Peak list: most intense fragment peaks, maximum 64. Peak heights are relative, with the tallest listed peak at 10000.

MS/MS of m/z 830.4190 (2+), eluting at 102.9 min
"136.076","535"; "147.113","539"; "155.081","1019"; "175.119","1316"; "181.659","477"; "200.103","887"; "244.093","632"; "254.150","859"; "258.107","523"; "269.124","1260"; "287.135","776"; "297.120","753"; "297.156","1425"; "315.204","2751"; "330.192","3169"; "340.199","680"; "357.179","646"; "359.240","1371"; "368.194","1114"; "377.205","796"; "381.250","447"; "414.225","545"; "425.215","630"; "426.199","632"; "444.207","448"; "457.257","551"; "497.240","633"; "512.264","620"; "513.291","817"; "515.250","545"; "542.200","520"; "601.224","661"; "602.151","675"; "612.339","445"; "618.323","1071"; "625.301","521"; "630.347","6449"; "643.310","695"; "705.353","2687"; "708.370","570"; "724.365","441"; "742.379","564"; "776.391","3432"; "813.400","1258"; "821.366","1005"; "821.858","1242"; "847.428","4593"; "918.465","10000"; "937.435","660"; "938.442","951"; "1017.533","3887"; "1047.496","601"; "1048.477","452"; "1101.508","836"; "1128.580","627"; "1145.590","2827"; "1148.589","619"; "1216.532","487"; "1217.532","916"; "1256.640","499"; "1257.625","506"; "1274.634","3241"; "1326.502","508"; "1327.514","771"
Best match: AGASVEQVAAASGSDIAR, probability 0.99
Molecular formula: C67H114N22O27 | Theoretical neutral mass: 1658.8224 Da | Mass error: +0.6 ppm | Explained intensity: 53% | Backbone bonds with an ion: 12 of 17 | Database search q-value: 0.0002 | Protein: Uncharacterized protein Rv0883c (Rv0883c, P9WKQ7) | Position in protein: 70-87
Peak annotations:
"136.076","535" "?"; "147.113","539" "?"; "155.081","1019" "?"; "175.119","1316" "y1"; "181.659","477" "?"; "200.103","887" "b3"; "244.093","632" "?"; "254.150","859" "?"; "258.107","523" "internal EQ"; "269.124","1260" "b4-H2O"; "287.135","776" "b4"; "297.120","753" "?"; "297.156","1425" "?"; "315.204","2751" "?"; "330.192","3169" "?"; "340.199","680" "?"; "357.179","646" "internal VEQ"; "359.240","1371" "y3"; "368.194","1114" "b5-H2O"; "377.205","796" "?"; "381.250","447" "?"; "414.225","545" "?"; "425.215","630" "?"; "426.199","632" "?"; "444.207","448" "internal SVEQ"; "457.257","551" "?"; "497.240","633" "b6-H2O"; "512.264","620" "?"; "513.291","817" "?"; "515.250","545" "b6"; "542.200","520" "?"; "601.224","661" "?"; "602.151","675" "?"; "612.339","445" "?"; "618.323","1071" "y6"; "625.301","521" "b7-H2O"; "630.347","6449" "?"; "643.310","695" "b7"; "705.353","2687" "y7"; "708.370","570" "?"; "724.365","441" "b8-H2O"; "742.379","564" "b8"; "776.391","3432" "y8"; "813.400","1258" "?"; "821.366","1005" "?"; "821.858","1242" "?"; "847.428","4593" "y9"; "918.465","10000" "y10"; "937.435","660" "?"; "938.442","951" "?"; "1017.533","3887" "y11"; "1047.496","601" "?"; "1048.477","452" "?"; "1101.508","836" "?"; "1128.580","627" "?"; "1145.590","2827" "y12"; "1148.589","619" "?"; "1216.532","487" "?"; "1217.532","916" "?"; "1256.640","499" "?"; "1257.625","506" "?"; "1274.634","3241" "y13"; "1326.502","508" "?"; "1327.514","771" "?"

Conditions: Species sampled: Mycobacterium tuberculosis H37Rv. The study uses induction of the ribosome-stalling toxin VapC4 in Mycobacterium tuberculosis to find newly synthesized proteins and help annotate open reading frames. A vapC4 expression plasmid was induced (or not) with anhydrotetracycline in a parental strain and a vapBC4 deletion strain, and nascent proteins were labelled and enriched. Protease: trypsin. Which instrument? Orbitrap Eclipse.